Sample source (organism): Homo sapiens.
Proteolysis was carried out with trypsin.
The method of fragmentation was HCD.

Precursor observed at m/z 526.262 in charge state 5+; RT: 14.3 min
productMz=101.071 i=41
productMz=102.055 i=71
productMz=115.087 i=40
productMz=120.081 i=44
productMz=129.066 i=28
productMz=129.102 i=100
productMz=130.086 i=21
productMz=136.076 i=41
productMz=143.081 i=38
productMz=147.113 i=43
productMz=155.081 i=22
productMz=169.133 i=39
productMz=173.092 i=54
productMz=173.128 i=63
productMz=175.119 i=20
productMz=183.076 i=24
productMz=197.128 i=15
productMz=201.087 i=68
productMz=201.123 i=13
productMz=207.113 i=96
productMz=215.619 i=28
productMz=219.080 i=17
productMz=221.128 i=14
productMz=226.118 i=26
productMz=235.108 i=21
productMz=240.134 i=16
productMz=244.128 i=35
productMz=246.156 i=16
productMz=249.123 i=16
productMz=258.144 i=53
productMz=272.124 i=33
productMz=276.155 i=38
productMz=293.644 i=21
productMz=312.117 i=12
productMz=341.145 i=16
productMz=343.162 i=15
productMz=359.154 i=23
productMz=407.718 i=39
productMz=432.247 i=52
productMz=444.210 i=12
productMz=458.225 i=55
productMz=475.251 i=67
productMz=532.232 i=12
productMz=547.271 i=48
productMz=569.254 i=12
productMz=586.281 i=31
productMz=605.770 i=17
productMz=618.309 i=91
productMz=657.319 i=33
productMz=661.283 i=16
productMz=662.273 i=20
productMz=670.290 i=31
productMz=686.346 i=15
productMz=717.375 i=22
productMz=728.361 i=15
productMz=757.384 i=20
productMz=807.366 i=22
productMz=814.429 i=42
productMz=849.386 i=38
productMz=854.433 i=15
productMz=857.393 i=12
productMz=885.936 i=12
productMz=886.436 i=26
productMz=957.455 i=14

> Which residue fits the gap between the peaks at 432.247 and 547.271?
The step is 115.024; aspartate (D) has residue mass 115.027 and matches it.

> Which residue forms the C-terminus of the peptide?
It is lysine (K).

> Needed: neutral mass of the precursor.
The m/z less the proton mass (1.00728), all multiplied by 5, is 2626.274 Da.

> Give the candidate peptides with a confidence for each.
KDDVQAAEAEANKKDEAPVADGVEK
ID confidence: near certain, 99%

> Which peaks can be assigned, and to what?
101.071: immonium Q, 102.055: immonium E, 129.102: y1-H2O, 130.086: y1-NH3, 147.113: y1, 226.118: b2-H2O, 244.128: b2, 258.144: y2-H2O, 272.124: internal AAE, 276.155: y2, 293.644: b5²⁺, 341.145: b3-H2O, 343.162: internal DVQ, 359.154: b3, 407.718: y8²⁺, 432.247: y4, 444.210: internal KDEA, 458.225: b4, 547.271: y5, 569.254: b5-NH3, 586.281: b5, 618.309: y6, 657.319: b6, 717.375: y7, 728.361: b7, 814.429: y8, 857.393: b8, 885.936: y17²⁺

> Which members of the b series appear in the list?
b2, b3, b4, b5, b6, b7 and b8.

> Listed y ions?
y1, y2, y4, y5, y6, y7, y8 and y17.

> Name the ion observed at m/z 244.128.
m/z 244.128, ion b2, the first 2 residues (KD), charge 1+.

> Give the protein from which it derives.
Neuromodulin (GAP43, P17677), residues 56 to 80.